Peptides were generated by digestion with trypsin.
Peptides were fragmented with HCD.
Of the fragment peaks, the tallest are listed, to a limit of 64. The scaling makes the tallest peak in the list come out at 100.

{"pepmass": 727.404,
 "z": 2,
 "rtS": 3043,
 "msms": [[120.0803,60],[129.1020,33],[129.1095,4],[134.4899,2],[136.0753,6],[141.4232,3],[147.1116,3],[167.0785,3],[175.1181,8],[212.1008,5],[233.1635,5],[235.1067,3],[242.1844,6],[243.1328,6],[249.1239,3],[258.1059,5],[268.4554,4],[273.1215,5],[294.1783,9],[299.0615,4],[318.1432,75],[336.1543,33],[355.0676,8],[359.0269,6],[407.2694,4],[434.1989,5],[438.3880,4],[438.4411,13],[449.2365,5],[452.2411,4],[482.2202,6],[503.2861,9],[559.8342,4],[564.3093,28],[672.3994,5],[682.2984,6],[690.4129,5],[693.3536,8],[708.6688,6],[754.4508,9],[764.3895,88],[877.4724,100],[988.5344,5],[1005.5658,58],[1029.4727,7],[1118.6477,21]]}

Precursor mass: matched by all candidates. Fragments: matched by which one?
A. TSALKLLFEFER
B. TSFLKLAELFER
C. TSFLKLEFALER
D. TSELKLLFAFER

Choice B, TSFLKLAELFER.

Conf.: very high, 99%
Fragment ions: y1 = 175.1181, y4 = 564.3093, y5 = 693.3536, y6 = 764.3895, y7 = 877.4724, y8 = 1005.5658, y8²⁺ = 503.2861, y9 = 1118.6477, y9²⁺ = 559.8342, b3 = 336.1543, b4 = 449.2365, b6 = 690.4129, y3-NH3 = 434.1989, y8-NH3 = 988.5344, b3-H2O = 318.1432, b6-H2O = 672.3994, int SF = 235.1067, int LK = 242.1844, int EL = 243.1328, immonium F = 120.0803